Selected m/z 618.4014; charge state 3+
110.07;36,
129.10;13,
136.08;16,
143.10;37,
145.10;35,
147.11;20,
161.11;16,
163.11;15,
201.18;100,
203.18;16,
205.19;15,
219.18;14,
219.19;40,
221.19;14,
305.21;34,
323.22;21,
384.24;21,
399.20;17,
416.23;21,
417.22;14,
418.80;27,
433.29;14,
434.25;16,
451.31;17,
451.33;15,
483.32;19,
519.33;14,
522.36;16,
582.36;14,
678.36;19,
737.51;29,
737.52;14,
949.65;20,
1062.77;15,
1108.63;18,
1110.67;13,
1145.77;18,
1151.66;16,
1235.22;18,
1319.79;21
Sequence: [+304.2054]-K[+304.2054]VIITAPAK[+304.2054] (90%)
PTMs: an iTRAQ 8-plex tag on the N-terminus, an iTRAQ 8-plex tag on K1 and an iTRAQ 8-plex tag on K9; Molecular formula: C65[13C]21H153N20[15N]3O20; Calculated monoisotopic mass: 1852.2278 Da; Intensity explained: 14%; Bond coverage: 5 of 8; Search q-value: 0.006
Annotation: y2+ +AK[+304.2054] = 522.36; b1+ +[+304.2054]-K[+304.2054] = 737.51; b2++ +V = 418.80; b3+ +I = 949.65; b4+ +I = 1062.77; b5-H2O+ = 1145.77

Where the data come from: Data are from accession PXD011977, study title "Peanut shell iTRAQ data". Sampled organism(s): Arachis hypogaea. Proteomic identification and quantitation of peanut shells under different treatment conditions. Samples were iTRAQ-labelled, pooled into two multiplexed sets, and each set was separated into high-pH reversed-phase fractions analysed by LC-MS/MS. Conditions of this sample: run type: fraction series; material: shell; extract: high-pH reversed-phase peptide fraction; itraq channels: mixed treatment conditions. The sample was digested using trypsin. The instrument in this experiment was TripleTOF 5600.